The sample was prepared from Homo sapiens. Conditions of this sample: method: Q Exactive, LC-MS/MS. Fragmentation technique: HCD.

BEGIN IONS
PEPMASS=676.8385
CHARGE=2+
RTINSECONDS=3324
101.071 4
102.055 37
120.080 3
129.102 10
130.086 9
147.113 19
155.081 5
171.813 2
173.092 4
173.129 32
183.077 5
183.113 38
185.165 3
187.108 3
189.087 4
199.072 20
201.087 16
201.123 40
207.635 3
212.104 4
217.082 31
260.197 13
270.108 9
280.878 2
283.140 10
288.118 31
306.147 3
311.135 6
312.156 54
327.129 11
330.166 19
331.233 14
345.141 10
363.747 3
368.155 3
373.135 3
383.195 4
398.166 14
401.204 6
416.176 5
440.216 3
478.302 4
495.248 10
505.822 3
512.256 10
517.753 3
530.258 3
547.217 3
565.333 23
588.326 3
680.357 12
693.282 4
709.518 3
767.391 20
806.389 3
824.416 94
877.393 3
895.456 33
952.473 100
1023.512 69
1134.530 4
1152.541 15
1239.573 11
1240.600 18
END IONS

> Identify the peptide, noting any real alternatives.
LSEAGAGSDSFALK (confidence 0.99)

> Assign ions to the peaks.
immonium E at 102.06, immonium F at 120.08, y1-H2O at 129.10, y1-NH3 at 130.09, y1 at 147.11, EA-CO internal at 173.09, a2 at 173.13, EA-H2O internal at 183.08, b2-H2O at 183.11, SE-CO internal at 189.09, SE-H2O internal at 199.07, EA internal at 201.09, b2 at 201.12, SE internal at 217.08, y2 at 260.20, SEA-H2O internal at 270.11, SEA internal at 288.12, b3-H2O at 312.16, b3 at 330.17, y3 at 331.23, SEAG internal at 345.14, b4-H2O at 383.20, b4 at 401.20, b5-H2O at 440.22, y4 at 478.30, y11 2+ at 512.26, y5 at 565.33, y6 at 680.36, y7 at 767.39, y8 at 824.42, y9 at 895.46, y10 at 952.47, y11 at 1023.51, y12-H2O at 1134.53, y12 at 1152.54, y13 at 1239.57

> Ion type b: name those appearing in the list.
b2, b3 and b4.

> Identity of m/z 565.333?
At m/z 565.333: y5, corresponding to the last 5 residues (SFALK), charge 1+.

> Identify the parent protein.
Short/branched chain specific acyl-CoA dehydrogenase, mitochondrial (ACADSB, P45954), residues 176 to 189.

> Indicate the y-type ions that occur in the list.
y1, y2, y3, y4, y5, y6, y7, y8, y9, y10, y11, y12 and y13.